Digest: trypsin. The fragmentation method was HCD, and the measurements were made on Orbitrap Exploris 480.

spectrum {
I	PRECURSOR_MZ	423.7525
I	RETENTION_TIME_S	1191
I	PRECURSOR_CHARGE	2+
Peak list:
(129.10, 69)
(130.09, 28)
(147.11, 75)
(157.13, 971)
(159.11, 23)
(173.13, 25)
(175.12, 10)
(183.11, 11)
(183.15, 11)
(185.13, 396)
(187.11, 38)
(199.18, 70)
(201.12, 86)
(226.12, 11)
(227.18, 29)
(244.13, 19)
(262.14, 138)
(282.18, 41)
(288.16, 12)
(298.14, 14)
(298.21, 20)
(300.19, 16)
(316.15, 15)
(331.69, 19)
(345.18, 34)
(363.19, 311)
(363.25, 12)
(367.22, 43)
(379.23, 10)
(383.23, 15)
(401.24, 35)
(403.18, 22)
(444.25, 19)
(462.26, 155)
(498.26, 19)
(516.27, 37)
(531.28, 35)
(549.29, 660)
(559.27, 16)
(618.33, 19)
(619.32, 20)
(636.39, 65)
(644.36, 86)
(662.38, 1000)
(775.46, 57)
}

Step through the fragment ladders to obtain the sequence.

The uncharged mass of the precursor at m/z 423.7525 (2+) is 845.490 Da.

y series from the C-terminal end, starting value H2O + H+ (19.018):
y1 147.11: +128.09 = K
y2 262.14: +115.03 = D
y3 363.19: +101.05 = T
y4 462.26: +99.07 = V
y5 549.29: +87.03 = S
y6 662.38: +113.09 = L/I
y7 775.46: +113.08 = L/I
Subtract the last y ion from the whole peptide (MH+): 71.04 = A

b-ion ladder, read starting at the N-terminus, from a single proton (1.007):
b2 185.13: +184.12 = a gap, perhaps A + L/I
b3 298.21: +113.08 = L/I

The peptide comes out as ALLSVTDK, calculated mass 845.486 Da. Telling L from I takes more than these masses.

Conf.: high
Ions assigned:
* 662.38 = y6
* 157.13 = a2
* 549.29 = y5
* 185.13 = b2
* 363.19 = y3
* 462.26 = y4
* 262.14 = y2
* 644.36 = y6-H2O
* 201.12 = LS internal
* 147.11 = y1
* 199.18 = LL-CO internal
* 129.10 = y1-H2O
* 775.46 = y7
* 282.18 = LSV-H2O internal
* 187.11 = SV internal
* 401.24 = LSVT internal
* 531.28 = y5-H2O
* 345.18 = y3-H2O
* 227.18 = LL internal
* 130.09 = y1-NH3
* 173.13 = LS-CO internal
* 159.11 = SV-CO internal
* 403.18 = SVTD internal
* 298.21 = b3
* 444.25 = y4-H2O
* 331.69 = y6 2+
* 244.13 = y2-H2O
* 300.19 = LSV internal
* 316.15 = VTD internal
* 298.14 = VTD-H2O internal
* 288.16 = SVT internal
* 183.11 = LS-H2O internal
* 379.23 = y7-H2O 2+